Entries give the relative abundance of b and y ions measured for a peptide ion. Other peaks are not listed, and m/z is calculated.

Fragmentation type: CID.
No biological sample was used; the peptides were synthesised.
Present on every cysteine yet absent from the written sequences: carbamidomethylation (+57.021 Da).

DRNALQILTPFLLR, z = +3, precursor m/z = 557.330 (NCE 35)
- 513.291(100) <b9++>
- 462.767(92) <b8++>
- 645.408(83) <y5>
- 746.456(66) <y6>
- 406.225(28) <b7++>
- 323.208(27) <y5++>
- 811.442(16) <b7>
- 698.358(14) <b6>
- 859.540(13) <y7>
- 373.732(13) <y6++>
- 349.683(11) <b6++>
- 548.355(11) <y4>
- 748.435(11) <b13++>
- 457.215(9) <b4>
- 1025.574(7) <b9>
- 570.299(7) <b5>
- 924.526(6) <b8>
- 486.816(6) <y8++>
- 430.274(5) <y7++>
- 972.624(5) <y8>
- 691.893(3) <b12++>
- 401.287(3) <y3>
- 285.653(2) <b5++>
- 288.203(2) <y2>
- 699.927(2) <y12++>
- 272.135(2) <b2>
- 607.387(1) <y10++>
- 386.178(1) <b3>
- 175.119(1) <y1>
- 274.681(1) <y4++>
- 229.111(1) <b4++>
- 201.147(1) <y3++>
- 777.978(1) <y13++>
- 1100.683(1) <y9>

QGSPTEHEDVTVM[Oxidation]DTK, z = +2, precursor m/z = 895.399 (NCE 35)
- 831.370(100) <y15++>
- 759.343(59) <y13++>
- 710.339(48) <y6>
- 809.407(30) <y7>
- 1190.536(29) <y10>
- 510.223(27) <y4>
- 802.859(26) <y14++>
- 924.434(24) <y8>
- 1053.477(20) <y9>
- 609.291(17) <y5>
- 771.822(16) <b14++>
- 1542.638(16) <b14>
- 822.346(12) <b15++>
- 363.187(10) <y3>
- 737.321(10) <b7>
- 1517.679(9) <y13>
- 660.293(8) <y11++>
- 1080.459(7) <b10>
- 1319.578(7) <y11>
- 866.364(6) <b8>
- 1280.575(5) <b12>
- 595.772(4) <y10++>
- 1181.507(4) <b11>
- 714.309(4) <b13++>
- 471.220(4) <b5>
- 981.391(4) <b9>
- 600.262(3) <b6>
- 591.257(3) <b11++>
- 1427.611(3) <b13>
- 527.242(3) <y9++>
- 248.160(2) <y2>
- 491.199(2) <b9++>
- 1643.685(1) <b15>
- 1604.711(1) <y14>
- 1420.626(1) <y12>
- 370.172(1) <b4>

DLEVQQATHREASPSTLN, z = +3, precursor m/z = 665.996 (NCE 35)
- 932.463(100) <b17++>
- 875.921(42) <b16++>
- 733.355(15) <b13++>
- 825.398(9) <b15++>
- 654.321(7) <b11++>
- 689.839(6) <b12++>
- 884.435(4) <y16++>
- 531.277(4) <y5>
- 618.309(2) <y6>
- 885.431(2) <b8>
- 589.799(2) <b10++>
- 974.490(2) <y9>
- 1111.549(2) <y10>
- 556.278(1) <y10++>
- 229.118(1) <b2>
- 642.321(1) <y12++>
- 770.379(1) <y14++>
- 246.145(1) <y2>
- 818.389(1) <y8>
- 781.882(1) <b14++>
- 585.288(1) <b5>
- 819.913(1) <y15++>
- 358.161(1) <b3>
- 606.802(1) <y11++>
- 784.384(1) <b7>
- 347.193(1) <y3>
- 457.229(1) <b4>
- 713.346(1) <b6>
- 434.225(1) <y4>
- 1022.490(1) <b9>
- 1378.671(1) <b12>
- 1465.703(1) <b13>
- 1283.634(1) <y12>
- 1178.591(1) <b10>
- 1638.819(1) <y15>

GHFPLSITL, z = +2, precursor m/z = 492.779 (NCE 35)
- 427.232(100) <b8++>
- 752.409(47) <b7>
- 233.150(33) <y2>
- 853.457(28) <b8>
- 552.293(5) <b5>
- 639.325(4) <b6>
- 433.266(3) <y4>
- 376.708(2) <b7++>
- 346.234(2) <y3>
- 342.156(1) <b3>
- 643.403(1) <y6>
- 464.269(1) <y8++>
- 439.209(1) <b4>
- 790.471(1) <y7>
- 195.088(1) <b2>
- 546.350(1) <y5>
- 220.108(1) <b4++>
- 320.166(1) <b6++>

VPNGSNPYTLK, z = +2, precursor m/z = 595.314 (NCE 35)
- 545.780(100) <y10++>
- 993.500(18) <y9>
- 879.457(8) <y8>
- 621.361(7) <y5>
- 735.404(5) <y6>
- 822.436(4) <y7>
- 569.268(3) <b6>
- 497.254(3) <y9++>
- 1043.516(2) <b10>
- 1090.553(2) <y10>
- 361.245(2) <y3>
- 197.128(2) <b2>
- 930.432(2) <b9>
- 260.197(1) <y2>
- 524.308(1) <y4>
- 455.225(1) <b5>
- 311.171(1) <b3>
- 311.184(1) <y5++>
- 829.384(1) <b8>
- 368.193(1) <b4>
- 368.205(1) <y6++>
- 440.232(1) <y8++>
- 666.321(1) <b7>

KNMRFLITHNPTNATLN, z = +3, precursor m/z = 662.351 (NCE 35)
- 926.996(100) <b16++>
- 870.454(47) <b15++>
- 819.930(19) <b14++>
- 784.412(7) <b13++>
- 628.340(7) <b10++>
- 598.307(4) <y11++>
- 246.145(4) <y2>
- 571.319(4) <b9++>
- 530.287(3) <b4>
- 727.390(3) <b12++>
- 532.273(2) <y5>
- 452.265(2) <b7++>
- 806.434(2) <y14++>
- 418.230(2) <y4>
- 730.373(2) <y7>
- 633.320(1) <y6>
- 1082.522(1) <y10>
- 374.186(1) <b3>
- 844.416(1) <y8>
- 728.383(1) <y13++>
- 347.193(1) <y3>
- 903.523(1) <b7>
- 491.241(1) <y9++>
- 1195.607(1) <y11>
- 790.439(1) <b6>
- 981.475(1) <y9>
- 677.355(1) <b5>
- 243.145(1) <b2>
- 339.181(1) <b5++>
- 1141.630(1) <b9>
- 1255.673(1) <b10>
- 1004.571(1) <b8>
- 1308.691(1) <y12>

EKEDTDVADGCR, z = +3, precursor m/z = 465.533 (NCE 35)
- 507.198(100) <y4>
- 578.235(75) <y5>
- 444.701(48) <b8++>
- 392.171(45) <y3>
- 409.182(30) <b7++>
- 289.621(29) <y5++>
- 502.214(20) <b4>
- 447.193(16) <y8++>
- 817.357(14) <b7>
- 718.289(14) <b6>
- 339.155(13) <y6++>
- 254.103(9) <y4++>
- 387.187(7) <b3>
- 359.648(6) <b6++>
- 335.150(3) <y2>
- 610.740(3) <b11++>
- 677.304(3) <y6>
- 175.119(3) <y1>
- 396.669(3) <y7++>
- 888.395(2) <b8>
- 603.262(2) <b5>
- 530.725(2) <b10++>
- 569.227(2) <y10++>
- 633.275(1) <y11++>
- 258.145(1) <b2>
- 196.589(1) <y3++>
- 302.135(1) <b5++>
- 792.331(1) <y7>
- 168.078(1) <y2++>
- 251.611(1) <b4++>
- 1003.421(1) <b9>
- 194.097(1) <b3++>

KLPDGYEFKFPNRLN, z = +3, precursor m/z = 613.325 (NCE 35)
- 798.894(100) <y13++>
- 855.436(10) <y14++>
- 692.854(9) <y11++>
- 760.410(8) <y6>
- 518.290(7) <y8++>
- 803.393(4) <b7>
- 1078.557(3) <b9>
- 950.462(3) <b8>
- 242.186(2) <b2>
- 539.782(2) <b9++>
- 380.709(2) <y6++>
- 454.266(2) <b4>
- 750.367(2) <y12++>
- 307.174(1) <y5++>
- 516.289(1) <y4>
- 888.505(1) <y7>
- 1035.573(1) <y8>
- 444.756(1) <y7++>
- 853.457(1) <b14++>
- 582.812(1) <y9++>
- 674.351(1) <b6>
- 664.343(1) <y10++>
- 511.287(1) <b5>
- 718.864(1) <b12++>
- 796.915(1) <b13++>
- 402.200(1) <b7++>
- 402.246(1) <y3>
- 1164.616(1) <y9>
- 1225.625(1) <b10>
- 661.843(1) <b11++>
- 1436.721(1) <b12>
- 613.316(1) <b10++>
- 613.342(1) <y5>
- 475.735(1) <b8++>
- 1384.701(1) <y11>
- 246.145(1) <y2>
- 339.239(1) <b3>
- 1499.728(1) <y12>

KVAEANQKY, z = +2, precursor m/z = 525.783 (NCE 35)
- 823.394(100) <y7>
- 922.463(63) <y8>
- 741.389(63) <b7>
- 499.287(51) <b5>
- 623.315(43) <y5>
- 428.250(41) <b4>
- 869.484(35) <b8>
- 435.246(26) <b8++>
- 371.198(17) <b7++>
- 182.081(17) <y1>
- 752.357(15) <y6>
- 613.330(14) <b6>
- 438.235(13) <y3>
- 310.176(10) <y2>
- 228.171(8) <b2>
- 299.208(7) <b3>
- 552.278(6) <y4>
- 307.169(2) <b6++>
- 412.201(2) <y7++>